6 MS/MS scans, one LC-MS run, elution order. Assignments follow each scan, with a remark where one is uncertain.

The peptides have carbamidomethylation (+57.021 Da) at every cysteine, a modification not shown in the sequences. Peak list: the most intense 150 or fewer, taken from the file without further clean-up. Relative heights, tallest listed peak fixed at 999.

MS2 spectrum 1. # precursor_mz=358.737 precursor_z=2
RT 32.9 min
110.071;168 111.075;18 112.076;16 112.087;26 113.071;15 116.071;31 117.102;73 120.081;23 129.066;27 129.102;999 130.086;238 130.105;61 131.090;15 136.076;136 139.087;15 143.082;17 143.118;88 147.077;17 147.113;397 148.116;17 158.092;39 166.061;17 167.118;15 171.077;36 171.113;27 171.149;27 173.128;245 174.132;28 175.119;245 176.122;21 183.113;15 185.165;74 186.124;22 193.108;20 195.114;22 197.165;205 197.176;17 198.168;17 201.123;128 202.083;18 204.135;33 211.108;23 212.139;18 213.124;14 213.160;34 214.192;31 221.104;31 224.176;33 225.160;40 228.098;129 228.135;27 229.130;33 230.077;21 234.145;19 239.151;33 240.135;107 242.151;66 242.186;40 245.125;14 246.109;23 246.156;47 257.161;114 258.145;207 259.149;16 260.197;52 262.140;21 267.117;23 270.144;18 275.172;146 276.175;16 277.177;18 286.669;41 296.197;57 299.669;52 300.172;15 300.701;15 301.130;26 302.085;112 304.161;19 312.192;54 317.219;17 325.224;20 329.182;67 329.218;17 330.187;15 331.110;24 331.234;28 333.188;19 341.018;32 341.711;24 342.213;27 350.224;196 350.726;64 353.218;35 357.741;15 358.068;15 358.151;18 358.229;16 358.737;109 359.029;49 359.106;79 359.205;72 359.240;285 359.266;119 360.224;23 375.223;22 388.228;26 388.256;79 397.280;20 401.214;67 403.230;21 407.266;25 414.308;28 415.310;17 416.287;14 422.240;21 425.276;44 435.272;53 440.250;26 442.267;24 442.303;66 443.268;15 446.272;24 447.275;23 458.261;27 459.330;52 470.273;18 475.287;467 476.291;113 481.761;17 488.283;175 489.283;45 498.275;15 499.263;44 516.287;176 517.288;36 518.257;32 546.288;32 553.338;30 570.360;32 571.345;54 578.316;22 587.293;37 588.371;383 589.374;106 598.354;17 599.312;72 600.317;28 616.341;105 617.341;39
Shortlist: no reliable match

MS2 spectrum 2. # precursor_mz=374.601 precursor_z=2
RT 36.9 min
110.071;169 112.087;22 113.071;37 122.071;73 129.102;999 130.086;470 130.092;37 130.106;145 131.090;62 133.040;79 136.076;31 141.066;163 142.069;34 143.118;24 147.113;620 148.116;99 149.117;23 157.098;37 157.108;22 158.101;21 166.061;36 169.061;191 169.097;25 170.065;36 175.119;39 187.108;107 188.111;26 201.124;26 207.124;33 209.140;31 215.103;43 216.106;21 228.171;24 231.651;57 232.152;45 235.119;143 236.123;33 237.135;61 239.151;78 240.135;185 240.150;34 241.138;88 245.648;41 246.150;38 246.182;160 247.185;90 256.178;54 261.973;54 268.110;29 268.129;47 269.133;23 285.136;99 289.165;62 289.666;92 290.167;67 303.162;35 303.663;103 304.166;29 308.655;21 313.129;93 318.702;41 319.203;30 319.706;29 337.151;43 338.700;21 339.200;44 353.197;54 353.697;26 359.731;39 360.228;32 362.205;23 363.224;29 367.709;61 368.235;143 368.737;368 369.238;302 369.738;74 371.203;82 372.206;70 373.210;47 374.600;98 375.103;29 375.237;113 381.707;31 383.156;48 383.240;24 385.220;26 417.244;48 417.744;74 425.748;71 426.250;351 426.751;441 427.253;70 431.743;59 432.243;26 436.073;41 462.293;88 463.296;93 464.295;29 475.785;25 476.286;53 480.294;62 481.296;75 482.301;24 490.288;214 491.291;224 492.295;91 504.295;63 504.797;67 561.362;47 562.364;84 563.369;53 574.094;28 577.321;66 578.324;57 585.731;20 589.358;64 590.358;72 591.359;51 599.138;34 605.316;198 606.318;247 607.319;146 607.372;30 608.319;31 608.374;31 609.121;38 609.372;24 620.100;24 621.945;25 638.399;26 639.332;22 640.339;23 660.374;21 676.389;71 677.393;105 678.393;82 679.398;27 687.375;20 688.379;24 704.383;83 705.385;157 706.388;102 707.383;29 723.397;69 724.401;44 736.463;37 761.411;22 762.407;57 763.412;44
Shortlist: unknown

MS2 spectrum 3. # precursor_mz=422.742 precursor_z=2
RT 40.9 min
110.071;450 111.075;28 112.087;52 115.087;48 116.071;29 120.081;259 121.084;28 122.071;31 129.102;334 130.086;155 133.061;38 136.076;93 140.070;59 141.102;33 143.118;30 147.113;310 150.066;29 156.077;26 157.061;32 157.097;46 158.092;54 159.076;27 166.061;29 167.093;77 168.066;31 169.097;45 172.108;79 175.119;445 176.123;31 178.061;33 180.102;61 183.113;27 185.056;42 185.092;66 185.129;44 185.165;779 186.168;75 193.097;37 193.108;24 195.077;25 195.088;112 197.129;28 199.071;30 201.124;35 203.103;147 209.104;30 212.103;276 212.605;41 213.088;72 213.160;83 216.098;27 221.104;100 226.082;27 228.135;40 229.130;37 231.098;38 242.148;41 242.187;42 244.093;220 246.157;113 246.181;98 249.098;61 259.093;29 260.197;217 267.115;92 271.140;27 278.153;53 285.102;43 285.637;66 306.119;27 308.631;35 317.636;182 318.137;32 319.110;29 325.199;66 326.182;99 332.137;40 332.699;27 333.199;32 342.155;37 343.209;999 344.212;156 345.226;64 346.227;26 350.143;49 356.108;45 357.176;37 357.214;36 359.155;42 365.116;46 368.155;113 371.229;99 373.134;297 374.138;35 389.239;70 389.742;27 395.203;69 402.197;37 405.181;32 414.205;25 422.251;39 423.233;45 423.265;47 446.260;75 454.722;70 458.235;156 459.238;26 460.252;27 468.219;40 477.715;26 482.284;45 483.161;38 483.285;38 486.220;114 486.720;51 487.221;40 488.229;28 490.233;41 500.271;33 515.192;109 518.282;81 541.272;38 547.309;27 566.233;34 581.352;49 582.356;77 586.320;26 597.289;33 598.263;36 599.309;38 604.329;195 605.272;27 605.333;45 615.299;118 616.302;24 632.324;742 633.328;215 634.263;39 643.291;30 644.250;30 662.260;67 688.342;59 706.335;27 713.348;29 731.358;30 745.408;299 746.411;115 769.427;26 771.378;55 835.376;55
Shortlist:
#1 VINEELK 65%
#2 VINEEIK 30%
Leucine and isoleucine cannot be told apart here.
Ions assigned, taking the likeliest candidate: y1-H2O 129.102, y1-NH3 130.086, y1 147.113, a2 185.165, a2 isotope 186.168, b2 213.160, y2-H2O 242.187, y2 260.197, internal INE 357.176, y3-H2O 371.229, internal NEE 373.134, internal NEE isotope 374.138, y3 389.239, internal INEE 486.220, internal INEE isotope 487.221, y4-H2O 500.271, y4 518.282, y5-NH3 615.299, y5-NH3 isotope 616.302, y5 632.324, y5 isotope 633.328, y6 745.408, y6 isotope 746.411
Probably mixed in: TEHM[Oxidation]FM[Oxidation]DPAR, charge 3, m/z 422.85; its peaks: y1 175.119, b2 231.098, y2 246.157, y3 343.209, b3 368.155, y4 458.235, b4 515.192, y5 605.272, b5 662.260

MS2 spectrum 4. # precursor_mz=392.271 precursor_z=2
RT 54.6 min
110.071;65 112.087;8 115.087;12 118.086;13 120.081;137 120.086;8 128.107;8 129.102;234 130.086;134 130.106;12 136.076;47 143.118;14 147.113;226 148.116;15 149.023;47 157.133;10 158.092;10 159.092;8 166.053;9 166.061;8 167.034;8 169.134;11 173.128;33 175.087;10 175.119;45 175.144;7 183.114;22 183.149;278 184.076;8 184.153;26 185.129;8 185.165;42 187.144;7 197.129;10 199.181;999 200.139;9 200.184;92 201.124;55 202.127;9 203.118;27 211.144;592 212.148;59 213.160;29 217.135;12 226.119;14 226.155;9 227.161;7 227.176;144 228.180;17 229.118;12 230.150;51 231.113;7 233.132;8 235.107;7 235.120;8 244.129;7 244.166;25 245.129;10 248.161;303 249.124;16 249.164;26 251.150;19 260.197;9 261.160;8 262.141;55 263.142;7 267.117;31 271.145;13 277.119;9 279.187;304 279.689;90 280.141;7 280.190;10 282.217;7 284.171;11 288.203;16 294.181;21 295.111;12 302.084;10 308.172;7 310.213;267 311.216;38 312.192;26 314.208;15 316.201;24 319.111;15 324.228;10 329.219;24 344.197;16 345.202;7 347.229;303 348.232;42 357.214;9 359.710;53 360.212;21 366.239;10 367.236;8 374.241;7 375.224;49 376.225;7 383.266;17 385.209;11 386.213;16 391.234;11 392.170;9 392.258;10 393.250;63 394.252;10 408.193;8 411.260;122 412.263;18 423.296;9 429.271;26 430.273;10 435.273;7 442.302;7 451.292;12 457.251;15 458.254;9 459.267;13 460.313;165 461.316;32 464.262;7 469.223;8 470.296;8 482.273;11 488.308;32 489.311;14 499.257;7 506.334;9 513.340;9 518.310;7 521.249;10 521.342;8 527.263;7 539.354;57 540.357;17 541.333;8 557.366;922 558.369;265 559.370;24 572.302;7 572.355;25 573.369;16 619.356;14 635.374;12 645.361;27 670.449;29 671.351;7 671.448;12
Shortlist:
#1 IIPLVTK 95%
Ions assigned: y1-H2O 129.102, y1-NH3 130.086, y1-H2O isotope 130.106, y1 147.113, y1 isotope 148.116, internal VT-CO 173.128, internal VT-H2O 183.114, internal IP-CO 183.149, internal IP-CO isotope 184.153, internal LV-CO 185.165, a2 199.181, a2 isotope 200.184, internal VT 201.124, internal VT isotope 202.127, internal IP 211.144, internal IP isotope 212.148, internal LV 213.160, b2 227.176, b2 isotope 228.180, y2-H2O 230.150, y2 248.161, y2 isotope 249.164, y5 2+ 279.187, y5 2+ isotope 279.689, y5 2+ 2nd isotope 280.190, internal PLV 310.213, internal PLV isotope 311.216, internal LVT 314.208, b3 324.228, y3-H2O 329.219, y3 347.229, y3 isotope 348.232, precursor-H2O 2+ 383.266, internal PLVT 411.260, internal PLVT isotope 412.263, internal IPLV 423.296, y4-H2O 442.302, y4 460.313, y4 isotope 461.316, y5-H2O 539.354, y5-H2O isotope 540.357, y5 557.366, y5 isotope 558.369, y5 2nd isotope 559.370, y6 670.449, y6 isotope 671.448

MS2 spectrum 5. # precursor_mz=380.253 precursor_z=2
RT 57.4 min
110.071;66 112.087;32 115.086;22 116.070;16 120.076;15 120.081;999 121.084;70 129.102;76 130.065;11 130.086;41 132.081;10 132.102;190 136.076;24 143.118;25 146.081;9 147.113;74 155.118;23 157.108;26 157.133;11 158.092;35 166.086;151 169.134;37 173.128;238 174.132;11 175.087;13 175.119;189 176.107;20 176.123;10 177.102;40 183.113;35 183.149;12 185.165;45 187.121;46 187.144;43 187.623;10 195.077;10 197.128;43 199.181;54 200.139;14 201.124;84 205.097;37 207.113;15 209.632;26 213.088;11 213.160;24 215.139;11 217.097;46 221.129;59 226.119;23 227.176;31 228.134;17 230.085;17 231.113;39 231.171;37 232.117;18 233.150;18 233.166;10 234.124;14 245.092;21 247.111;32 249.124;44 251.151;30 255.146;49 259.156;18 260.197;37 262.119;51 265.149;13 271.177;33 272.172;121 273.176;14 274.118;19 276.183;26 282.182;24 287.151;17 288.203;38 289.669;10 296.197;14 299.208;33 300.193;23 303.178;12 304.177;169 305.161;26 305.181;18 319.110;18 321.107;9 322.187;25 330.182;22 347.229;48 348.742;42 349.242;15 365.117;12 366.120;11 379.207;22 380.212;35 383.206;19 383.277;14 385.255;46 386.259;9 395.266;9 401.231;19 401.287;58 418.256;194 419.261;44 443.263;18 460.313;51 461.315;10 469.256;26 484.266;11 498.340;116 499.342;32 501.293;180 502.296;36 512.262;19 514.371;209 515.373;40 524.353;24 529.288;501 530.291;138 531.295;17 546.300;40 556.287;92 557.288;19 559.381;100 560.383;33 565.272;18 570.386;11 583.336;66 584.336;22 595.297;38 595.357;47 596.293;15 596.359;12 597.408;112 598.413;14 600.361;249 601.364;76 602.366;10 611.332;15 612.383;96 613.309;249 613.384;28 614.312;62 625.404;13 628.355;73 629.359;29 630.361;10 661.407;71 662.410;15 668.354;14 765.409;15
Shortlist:
#1 TVVLSIK 30%
#2 SLVLSLK 25%
More than one peptide fits the precursor and some of the fragments.
Ions assigned, taking the likeliest candidate: y1-H2O 129.102, y1-NH3 130.086, y1 147.113, a2 173.128, a2 isotope 174.132, b2-H2O 183.113, b2 201.124, y2 260.197, b3-H2O 282.182, b3 300.193, y3 347.229, b4-H2O 395.266, y4 460.313, y4 isotope 461.315, y5 559.381, y5 isotope 560.383

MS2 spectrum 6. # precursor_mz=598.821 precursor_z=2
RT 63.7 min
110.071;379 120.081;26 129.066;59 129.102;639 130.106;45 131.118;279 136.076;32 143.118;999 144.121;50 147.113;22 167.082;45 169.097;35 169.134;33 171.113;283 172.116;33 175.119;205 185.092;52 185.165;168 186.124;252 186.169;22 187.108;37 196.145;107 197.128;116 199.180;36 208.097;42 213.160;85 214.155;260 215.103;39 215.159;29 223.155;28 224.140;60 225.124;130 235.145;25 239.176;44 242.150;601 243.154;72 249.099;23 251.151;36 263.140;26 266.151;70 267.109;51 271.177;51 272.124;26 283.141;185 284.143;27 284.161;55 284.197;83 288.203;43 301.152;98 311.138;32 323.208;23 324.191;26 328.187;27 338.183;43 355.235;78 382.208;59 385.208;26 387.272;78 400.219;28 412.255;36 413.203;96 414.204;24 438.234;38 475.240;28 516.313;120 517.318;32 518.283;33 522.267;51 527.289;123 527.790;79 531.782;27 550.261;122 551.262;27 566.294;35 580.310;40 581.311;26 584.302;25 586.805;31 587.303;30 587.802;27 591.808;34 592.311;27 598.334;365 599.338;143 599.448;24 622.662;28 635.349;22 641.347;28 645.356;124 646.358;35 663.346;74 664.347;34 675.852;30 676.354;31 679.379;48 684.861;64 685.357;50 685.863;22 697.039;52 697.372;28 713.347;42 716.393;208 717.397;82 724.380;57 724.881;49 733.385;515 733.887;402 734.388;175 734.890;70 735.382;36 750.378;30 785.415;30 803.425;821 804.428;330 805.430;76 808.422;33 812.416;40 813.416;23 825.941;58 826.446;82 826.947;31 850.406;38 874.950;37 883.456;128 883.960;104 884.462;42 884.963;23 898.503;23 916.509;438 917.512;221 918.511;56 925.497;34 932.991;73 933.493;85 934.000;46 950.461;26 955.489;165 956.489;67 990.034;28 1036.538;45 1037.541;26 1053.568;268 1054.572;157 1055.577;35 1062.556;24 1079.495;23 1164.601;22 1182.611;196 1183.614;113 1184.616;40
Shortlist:
#1 LQFEVLEYR 85%
Ions assigned: imm F 120.081, imm Y 136.076, y1 175.119, a2 214.155, a2 isotope 215.159, b2-H2O 224.140, b2-NH3 225.124, b2 242.150, b2 isotope 243.154, y2 338.183, y4 580.310, y4 isotope 581.311, y5 679.379, y6 808.422, y7 955.489, y7 isotope 956.489
Probably mixed in: GLLQIVDGKPSVEHLSAEEVLR, charge 4, m/z 598.08; its peaks: b2 171.113, b3 284.197, y2 288.203, y3 387.272, b4 412.255, y4 516.313, y5 645.356, y6 716.393, y7 803.425, y8 916.509, y9 1053.568, y10 1182.611

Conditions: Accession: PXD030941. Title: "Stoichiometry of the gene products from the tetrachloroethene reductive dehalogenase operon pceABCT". Taxon: Dehalobacter restrictus. Cell-free extracts and soluble and membrane fractions from cultures grown on H2 with tetrachloroethene were analysed by discovery shotgun proteomics. These runs guided peptide selection for a targeted, heavy-peptide quantification. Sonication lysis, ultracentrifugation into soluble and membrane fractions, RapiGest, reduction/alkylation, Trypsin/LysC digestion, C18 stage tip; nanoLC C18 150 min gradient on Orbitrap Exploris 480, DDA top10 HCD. Digest: trypsin. Instrument = Orbitrap Exploris 480; fragmentation = HCD.